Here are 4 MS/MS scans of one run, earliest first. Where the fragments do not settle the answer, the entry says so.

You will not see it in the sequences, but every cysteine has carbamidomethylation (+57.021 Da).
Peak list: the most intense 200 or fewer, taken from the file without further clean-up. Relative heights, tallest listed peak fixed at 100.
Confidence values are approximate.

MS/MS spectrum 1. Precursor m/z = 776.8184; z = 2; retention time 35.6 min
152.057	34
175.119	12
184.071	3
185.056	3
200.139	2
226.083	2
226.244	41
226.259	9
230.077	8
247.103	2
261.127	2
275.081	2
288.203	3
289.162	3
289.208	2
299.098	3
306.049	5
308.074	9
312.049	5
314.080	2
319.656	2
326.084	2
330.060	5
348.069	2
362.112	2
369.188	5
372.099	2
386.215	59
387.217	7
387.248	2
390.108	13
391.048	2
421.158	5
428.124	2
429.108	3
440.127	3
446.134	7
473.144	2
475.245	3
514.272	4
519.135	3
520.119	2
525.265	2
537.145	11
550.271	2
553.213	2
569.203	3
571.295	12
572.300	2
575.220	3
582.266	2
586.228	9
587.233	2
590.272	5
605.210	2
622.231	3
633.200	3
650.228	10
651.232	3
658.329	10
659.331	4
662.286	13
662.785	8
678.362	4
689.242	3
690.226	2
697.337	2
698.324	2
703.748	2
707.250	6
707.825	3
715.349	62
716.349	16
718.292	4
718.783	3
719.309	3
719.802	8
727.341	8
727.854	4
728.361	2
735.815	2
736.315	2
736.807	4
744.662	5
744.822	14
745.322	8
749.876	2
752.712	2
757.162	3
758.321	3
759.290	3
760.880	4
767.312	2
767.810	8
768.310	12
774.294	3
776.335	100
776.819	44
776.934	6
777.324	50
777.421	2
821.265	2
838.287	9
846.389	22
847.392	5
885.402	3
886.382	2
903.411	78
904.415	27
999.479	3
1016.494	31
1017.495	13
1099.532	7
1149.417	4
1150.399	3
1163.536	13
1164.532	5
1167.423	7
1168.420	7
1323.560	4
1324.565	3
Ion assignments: 175.119 is y1, 230.077 is b2, 261.127 is M(ox)L internal, 289.162 is y2, 308.074 is CM(ox) internal, 362.112 is a3, 369.188 is y3-NH3, 372.099 is b3-H2O, 386.215 is y3, 387.217 is y3 iso1, 390.108 is b3, 421.158 is CM(ox)L internal, 473.144 is b4-CH4SO, 514.272 is y4, 519.135 is b4-H2O, 520.119 is b4-NH3, 537.145 is b4, 550.271 is y11-CH4SO²⁺, 571.295 is y5, 572.300 is y5 iso1, 582.266 is y11²⁺, 586.228 is b5-CH4SO, 587.233 is b5-CH4SO iso1, 622.231 is a5, 633.200 is b5-NH3, 650.228 is b5, 651.232 is b5 iso1, 658.329 is y6, 659.331 is y6 iso1, 662.286 is y12²⁺, 662.785 is y12²⁺ iso1, 689.242 is b6-H2O, 690.226 is b6-NH3, 697.337 is y7-H2O, 698.324 is y7-NH3, 707.250 is b6, 715.349 is y7, 716.349 is y7 iso1, 719.802 is y13²⁺, 744.822 is precursor-CH4SO²⁺, 745.322 is precursor-CH4SO²⁺ iso1, 767.810 is precursor-H2O²⁺, 768.310 is precursor-NH3²⁺, 774.294 is b7-CH4SO, 776.819 is precursor²⁺, 777.324 is precursor²⁺ iso1, 821.265 is b7-NH3, 838.287 is b7, 846.389 is y8, 847.392 is y8 iso1, 885.402 is y9-H2O, 886.382 is y9-NH3, 903.411 is y9, 904.415 is y9 iso1, 1016.494 is y10, 1017.495 is y10 iso1, 1099.532 is y11-CH4SO, 1149.417 is b11-H2O, 1150.399 is b11-NH3, 1163.536 is y11, 1164.532 is y11 iso1, 1167.423 is b11, 1168.420 is b11 iso1, 1323.560 is y12, 1324.565 is y12 iso1
Hits:
1) NN(deam)CM(ox)LGMGSGQPNR | favoured
2) N(deam)NCM(ox)LGMGSGQPNR | outside chance
The peaks do not settle the modification site.
Measured neutral mass: 1551.622 Da

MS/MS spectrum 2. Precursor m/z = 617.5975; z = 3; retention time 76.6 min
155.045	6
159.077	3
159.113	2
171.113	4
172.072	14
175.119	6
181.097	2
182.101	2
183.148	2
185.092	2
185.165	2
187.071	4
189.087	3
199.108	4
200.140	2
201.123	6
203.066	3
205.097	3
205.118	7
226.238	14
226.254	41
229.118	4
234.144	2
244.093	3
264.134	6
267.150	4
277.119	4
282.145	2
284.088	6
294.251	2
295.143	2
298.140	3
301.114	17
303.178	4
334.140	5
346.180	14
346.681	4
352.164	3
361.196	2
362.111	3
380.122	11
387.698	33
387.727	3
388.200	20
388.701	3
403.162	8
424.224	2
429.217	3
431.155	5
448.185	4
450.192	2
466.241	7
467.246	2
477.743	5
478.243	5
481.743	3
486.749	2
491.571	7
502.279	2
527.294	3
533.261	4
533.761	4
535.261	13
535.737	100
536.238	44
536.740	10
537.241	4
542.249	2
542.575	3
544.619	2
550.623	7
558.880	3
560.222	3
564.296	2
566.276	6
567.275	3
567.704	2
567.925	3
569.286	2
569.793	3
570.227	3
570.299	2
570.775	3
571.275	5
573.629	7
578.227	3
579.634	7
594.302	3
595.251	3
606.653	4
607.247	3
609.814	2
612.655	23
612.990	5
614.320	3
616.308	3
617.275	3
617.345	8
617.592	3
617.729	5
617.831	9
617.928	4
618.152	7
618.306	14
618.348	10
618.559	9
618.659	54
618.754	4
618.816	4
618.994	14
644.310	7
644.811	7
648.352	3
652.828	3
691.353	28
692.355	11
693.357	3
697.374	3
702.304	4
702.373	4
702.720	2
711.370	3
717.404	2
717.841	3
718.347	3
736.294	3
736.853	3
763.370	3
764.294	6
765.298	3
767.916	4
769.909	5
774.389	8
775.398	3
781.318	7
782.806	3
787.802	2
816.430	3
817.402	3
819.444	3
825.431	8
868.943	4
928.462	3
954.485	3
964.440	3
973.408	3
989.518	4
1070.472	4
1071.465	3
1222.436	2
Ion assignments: 155.045 is b2-NH3, 159.077 is GE-CO internal, 171.113 is PT-CO internal, 172.072 is b2, 175.119 is y1, 181.097 is PT-H2O internal, 187.071 is GE internal, 199.108 is PT internal, 205.097 is FG internal, 244.093 is NE internal, 267.150 is FF-CO internal, 277.119 is EF internal, 284.088 is b3-NH3, 295.143 is FF internal, 301.114 is b3, 303.178 is y3, 334.140 is FGE internal, 346.180 is y6²⁺, 346.681 is y6²⁺ iso1, 352.164 is FFG internal, 362.111 is PTT(ph)-H2O internal, 380.122 is PTT(ph) internal, 387.698 is y7-H3PO4²⁺, 388.200 is y7-H3PO4²⁺ iso1, 388.701 is y7-H3PO4²⁺ iso2, 431.155 is b4-NH3, 448.185 is b4, 466.241 is y4, 467.246 is y4 iso1, 486.749 is y9-H3PO4²⁺, 535.737 is y9²⁺, 536.238 is y9²⁺ iso1, 536.740 is y9²⁺ iso2, 537.241 is y9²⁺ iso3, 578.227 is b5-NH3, 594.302 is y5, 595.251 is b5, 691.353 is y6, 692.355 is y6 iso1, 693.357 is y6 iso2, 702.304 is y12²⁺, 764.294 is b7-NH3, 765.298 is b7-NH3 iso1, 774.389 is y7-H3PO4, 775.398 is y7-H3PO4 iso1, 781.318 is b7, 973.408 is y8, 1070.472 is y9
Hits:
1) GNEFFGEPTT(ph)PQYGAR | secure
Molecular formula: C79H112N21O29P | Calculated mass: 1849.7672 Da | Cleavages seen: 11 of 15 | Measured neutral mass: 1849.771 Da

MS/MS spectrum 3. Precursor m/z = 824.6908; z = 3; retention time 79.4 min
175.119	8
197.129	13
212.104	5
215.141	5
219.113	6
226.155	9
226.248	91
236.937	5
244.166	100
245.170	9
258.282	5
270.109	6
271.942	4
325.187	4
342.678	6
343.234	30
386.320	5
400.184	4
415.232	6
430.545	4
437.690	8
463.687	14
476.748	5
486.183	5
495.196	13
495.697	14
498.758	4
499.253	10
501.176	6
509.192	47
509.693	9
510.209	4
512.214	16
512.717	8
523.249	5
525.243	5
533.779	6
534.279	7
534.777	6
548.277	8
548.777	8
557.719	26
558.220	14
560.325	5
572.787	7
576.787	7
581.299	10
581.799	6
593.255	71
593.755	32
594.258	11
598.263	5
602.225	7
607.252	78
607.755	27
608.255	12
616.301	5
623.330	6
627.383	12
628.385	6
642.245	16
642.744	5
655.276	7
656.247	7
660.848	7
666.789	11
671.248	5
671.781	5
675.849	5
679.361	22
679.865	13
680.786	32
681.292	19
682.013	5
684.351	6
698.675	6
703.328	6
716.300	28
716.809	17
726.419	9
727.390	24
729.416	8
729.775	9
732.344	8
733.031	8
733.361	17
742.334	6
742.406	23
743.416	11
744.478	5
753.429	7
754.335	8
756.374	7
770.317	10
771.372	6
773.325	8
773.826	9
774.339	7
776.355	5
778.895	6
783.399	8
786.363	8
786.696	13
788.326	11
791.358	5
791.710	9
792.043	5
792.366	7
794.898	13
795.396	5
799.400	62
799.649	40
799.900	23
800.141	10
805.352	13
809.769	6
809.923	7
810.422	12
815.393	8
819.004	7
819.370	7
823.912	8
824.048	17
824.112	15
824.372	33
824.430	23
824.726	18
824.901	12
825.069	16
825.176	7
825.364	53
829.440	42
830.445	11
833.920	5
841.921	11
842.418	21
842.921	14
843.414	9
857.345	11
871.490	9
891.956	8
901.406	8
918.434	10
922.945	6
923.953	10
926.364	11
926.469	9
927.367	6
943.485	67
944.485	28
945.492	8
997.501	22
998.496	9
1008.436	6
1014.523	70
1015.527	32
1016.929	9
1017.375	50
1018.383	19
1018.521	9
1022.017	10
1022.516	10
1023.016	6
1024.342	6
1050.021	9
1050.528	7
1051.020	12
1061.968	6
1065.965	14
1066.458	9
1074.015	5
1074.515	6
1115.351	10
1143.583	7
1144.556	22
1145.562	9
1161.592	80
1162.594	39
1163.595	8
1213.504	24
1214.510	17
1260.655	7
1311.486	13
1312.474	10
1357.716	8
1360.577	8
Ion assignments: 197.129 is PV internal, 219.113 is FA internal, 226.155 is y2-H2O, 244.166 is y2, 245.170 is y2 iso1, 343.234 is y3, 400.184 is N(deam)GNI internal, 415.232 is PVFA internal, 498.758 is y10-H2O²⁺, 499.253 is y10-NH3²⁺, 501.176 is b4, 509.192 is b9-H3PO4²⁺, 509.693 is b9-H3PO4²⁺ iso1, 557.719 is b10-H3PO4²⁺, 558.220 is b10-H3PO4²⁺ iso1, 572.787 is y11-NH3²⁺, 581.299 is y11²⁺, 581.799 is y11²⁺ iso1, 602.225 is b5, 607.252 is b11-H3PO4²⁺, 607.755 is b11-H3PO4²⁺ iso1, 608.255 is b11-H3PO4²⁺ iso2, 627.383 is y6, 628.385 is y6 iso1, 656.247 is b11²⁺, 671.248 is b6-H2O, 679.361 is y13²⁺, 679.865 is y13²⁺ iso1, 680.786 is b12-H3PO4²⁺, 681.292 is b12-H3PO4²⁺ iso1, 716.300 is b13-H3PO4²⁺, 729.775 is b12²⁺, 742.406 is y7, 743.416 is y7 iso1, 770.317 is b7-H2O, 773.325 is b14-H3PO4²⁺, 773.826 is b14-H3PO4²⁺ iso1, 788.326 is b7, 829.440 is y8, 830.445 is y8 iso1, 857.345 is b8-H3PO4, 943.485 is y9, 944.485 is y9 iso1, 945.492 is y9 iso2, 997.501 is y10-NH3, 998.496 is y10-NH3 iso1, 1014.523 is y10, 1015.527 is y10 iso1, 1017.375 is b9-H3PO4, 1018.383 is b9-H3PO4 iso1, 1065.965 is b20-H3PO4²⁺, 1066.458 is b20-H3PO4²⁺ iso1, 1115.351 is b9, 1143.583 is y11-H2O, 1144.556 is y11-NH3, 1145.562 is y11-NH3 iso1, 1161.592 is y11, 1162.594 is y11 iso1, 1163.595 is y11 iso2, 1213.504 is b11-H3PO4, 1214.510 is b11-H3PO4 iso1, 1260.655 is y12, 1311.486 is b11, 1357.716 is y13, 1360.577 is b12-H3PO4
Hits:
1) DM(ox)HTTSVS(ph)CPVFANSN(deam)GNIVPK | probable
Molecular formula: C100H159N28O39PS2 | Calculated mass: 2471.0498 Da | Cleavages seen: 13 of 21 | Measured neutral mass: 2471.051 Da

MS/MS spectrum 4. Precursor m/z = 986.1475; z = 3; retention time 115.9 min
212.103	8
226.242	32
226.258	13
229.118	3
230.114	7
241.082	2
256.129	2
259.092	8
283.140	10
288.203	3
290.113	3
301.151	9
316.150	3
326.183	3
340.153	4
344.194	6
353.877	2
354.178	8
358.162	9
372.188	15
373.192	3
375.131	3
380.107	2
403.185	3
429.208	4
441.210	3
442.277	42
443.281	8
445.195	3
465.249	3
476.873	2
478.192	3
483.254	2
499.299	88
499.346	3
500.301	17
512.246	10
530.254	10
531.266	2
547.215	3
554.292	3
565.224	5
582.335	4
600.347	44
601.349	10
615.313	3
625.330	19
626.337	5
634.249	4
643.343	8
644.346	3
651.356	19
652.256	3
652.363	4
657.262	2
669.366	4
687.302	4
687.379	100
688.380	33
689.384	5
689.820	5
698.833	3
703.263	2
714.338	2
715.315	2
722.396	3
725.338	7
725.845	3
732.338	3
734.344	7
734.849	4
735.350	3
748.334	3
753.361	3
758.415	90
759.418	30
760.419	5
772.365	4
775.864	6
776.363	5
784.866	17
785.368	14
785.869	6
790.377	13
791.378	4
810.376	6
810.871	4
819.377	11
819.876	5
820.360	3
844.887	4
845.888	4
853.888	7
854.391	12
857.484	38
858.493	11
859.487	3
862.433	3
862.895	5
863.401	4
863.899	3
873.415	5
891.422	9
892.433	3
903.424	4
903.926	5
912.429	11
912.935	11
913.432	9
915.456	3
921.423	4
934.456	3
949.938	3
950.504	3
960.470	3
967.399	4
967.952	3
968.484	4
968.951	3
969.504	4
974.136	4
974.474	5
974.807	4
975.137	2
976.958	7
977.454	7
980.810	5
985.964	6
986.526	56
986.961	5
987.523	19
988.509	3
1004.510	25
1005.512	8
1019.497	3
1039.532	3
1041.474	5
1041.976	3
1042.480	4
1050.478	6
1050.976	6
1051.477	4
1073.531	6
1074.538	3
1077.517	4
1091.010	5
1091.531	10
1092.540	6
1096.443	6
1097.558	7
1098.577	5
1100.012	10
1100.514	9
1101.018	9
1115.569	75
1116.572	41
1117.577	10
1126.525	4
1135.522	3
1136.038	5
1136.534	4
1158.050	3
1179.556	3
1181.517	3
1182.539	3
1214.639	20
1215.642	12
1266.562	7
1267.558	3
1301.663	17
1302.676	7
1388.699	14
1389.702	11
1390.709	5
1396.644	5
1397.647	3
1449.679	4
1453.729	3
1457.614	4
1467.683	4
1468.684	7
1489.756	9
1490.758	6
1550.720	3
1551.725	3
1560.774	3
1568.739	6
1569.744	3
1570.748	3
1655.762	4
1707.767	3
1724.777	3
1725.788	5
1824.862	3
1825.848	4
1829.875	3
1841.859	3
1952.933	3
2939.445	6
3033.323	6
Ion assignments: 212.103 is b3-H2O, 229.118 is VE internal, 230.114 is b3, 241.082 is EE-H2O internal, 256.129 is TGP internal, 259.092 is EE internal, 283.140 is b4-H2O, 288.203 is y2, 290.113 is W(diox)A internal, 301.151 is b4, 316.150 is SVE internal, 340.153 is VEE-H2O internal, 344.194 is y7²⁺, 354.178 is b5-H2O, 358.162 is VEE internal, 372.188 is b5, 373.192 is b5 iso1, 403.185 is SSVE internal, 429.208 is b6, 442.277 is y4, 443.281 is y4 iso1, 445.195 is SVEE internal, 478.192 is SW(diox)AT internal, 499.299 is y5, 500.301 is y5 iso1, 512.246 is b7-H2O, 530.254 is b7, 582.335 is y6-H2O, 600.347 is y6, 601.349 is y6 iso1, 625.330 is b8-H2O, 626.337 is b8-H2O iso1, 643.343 is b8, 644.346 is b8 iso1, 669.366 is y7-H2O, 687.379 is y7, 688.380 is y7 iso1, 689.384 is y7 iso2, 758.415 is y8, 759.418 is y8 iso1, 760.419 is y8 iso2, 772.365 is b9-H2O, 790.377 is b9, 791.378 is b9 iso1, 857.484 is y9, 858.493 is y9 iso1, 873.415 is b10-H2O, 891.422 is b10, 967.952 is y19-H2O²⁺, 969.504 is y10-NH3, 976.958 is y19²⁺, 977.454 is y19²⁺ iso1, 1004.510 is b11, 1005.512 is b11 iso1, 1073.531 is b12-H2O, 1074.538 is b12-H2O iso1, 1091.531 is b12, 1092.540 is b12 iso1, 1097.558 is y11-H2O, 1115.569 is y11, 1116.572 is y11 iso1, 1117.577 is y11 iso2, 1214.639 is y12, 1215.642 is y12 iso1, 1301.663 is y13, 1302.676 is y13 iso1, 1388.699 is y14, 1389.702 is y14 iso1, 1390.709 is y14 iso2, 1396.644 is b14, 1397.647 is b14 iso1, 1449.679 is b15-H2O, 1467.683 is b15, 1468.684 is b15 iso1, 1489.756 is y15, 1490.758 is y15 iso1, 1550.720 is b16-H2O, 1551.725 is b16-H2O iso1, 1560.774 is y16, 1568.739 is b16, 1569.744 is b16 iso1, 1570.748 is b16 iso2, 1655.762 is b17, 1724.777 is b18-H2O, 1725.788 is b18-H2O iso1, 1841.859 is b19, 1952.933 is y19
Hits:
1) AASAAGTIM(ox)TLSSW(diox)ATSSVEEVASTGPGIR | probable
Molecular formula: C123H202N34O48S | Calculated mass: 2955.4131 Da | Cleavages seen: 23 of 29 | Measured neutral mass: 2955.421 Da

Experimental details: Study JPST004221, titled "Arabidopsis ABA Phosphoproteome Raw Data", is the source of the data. This sample is of Arabidopsis thaliana origin. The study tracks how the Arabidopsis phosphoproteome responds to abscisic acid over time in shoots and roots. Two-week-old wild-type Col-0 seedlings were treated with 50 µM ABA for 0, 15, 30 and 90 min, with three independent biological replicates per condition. Conditions of this sample: strain: Col-0; genotype: wild type; material: shoot; treatment: abscisic acid (ABA); dose: 50 µM; time: 90 min; extract: phosphopeptide enrichment (HAMMOC). The proteins had been digested by trypsin. Measured on Q Exactive (HCD).